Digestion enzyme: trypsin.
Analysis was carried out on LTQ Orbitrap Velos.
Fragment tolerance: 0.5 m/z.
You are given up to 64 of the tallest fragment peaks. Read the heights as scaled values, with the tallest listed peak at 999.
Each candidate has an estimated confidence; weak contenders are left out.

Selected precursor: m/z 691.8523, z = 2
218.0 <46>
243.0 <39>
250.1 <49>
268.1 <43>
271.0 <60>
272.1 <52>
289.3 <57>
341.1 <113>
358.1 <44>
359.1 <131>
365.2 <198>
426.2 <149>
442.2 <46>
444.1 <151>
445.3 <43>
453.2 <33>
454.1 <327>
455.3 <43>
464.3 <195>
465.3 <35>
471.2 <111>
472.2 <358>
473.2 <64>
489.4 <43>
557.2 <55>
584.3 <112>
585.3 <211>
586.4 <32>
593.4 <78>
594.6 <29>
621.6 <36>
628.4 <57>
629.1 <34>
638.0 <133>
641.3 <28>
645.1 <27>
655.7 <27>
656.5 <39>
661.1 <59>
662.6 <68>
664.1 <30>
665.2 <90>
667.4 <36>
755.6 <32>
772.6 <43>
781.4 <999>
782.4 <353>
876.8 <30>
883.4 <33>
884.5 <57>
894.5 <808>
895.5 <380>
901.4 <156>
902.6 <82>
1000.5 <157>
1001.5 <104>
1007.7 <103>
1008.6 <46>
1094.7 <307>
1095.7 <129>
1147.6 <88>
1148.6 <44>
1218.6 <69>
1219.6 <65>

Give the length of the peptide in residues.
12 amino acid residues.

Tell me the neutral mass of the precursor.
1381.690 Da, found by subtracting 1.00728 from the m/z and multiplying the difference by 2.

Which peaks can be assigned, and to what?
218.0	y2 +AK
365.2	y3 +F
464.3	y4 +V
593.4	y5 +E
341.1	y6++ +S
781.4	y7 +T
894.5	y8 +I
1007.7	y9 +I
1094.7	y10 +S
289.3	b2 +QC[Carbamidomethyl]
489.4	b4 +SI
358.1	b3-H2O
359.1	b3-NH3
471.2	b4-H2O
472.2	b4-NH3
584.3	b5-H2O
585.3	b5-NH3
901.4	b8-H2O
1000.5	b9-H2O
1147.6	b10-H2O
1218.6	b11-H2O
465.3	y4 isotope
473.2	b4-NH3 isotope
586.4	b5-NH3 isotope
594.6	y5 isotope
782.4	y7 isotope
895.5	y8 isotope
902.6	b8-H2O isotope
1008.6	y9 isotope
1095.7	y10 isotope

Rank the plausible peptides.
QC[Carbamidomethyl]SIITSEVFAK (0.99)

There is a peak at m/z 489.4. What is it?
Peak m/z 489.4 -> b4: the first 4 residues (QCSI), charge 1+.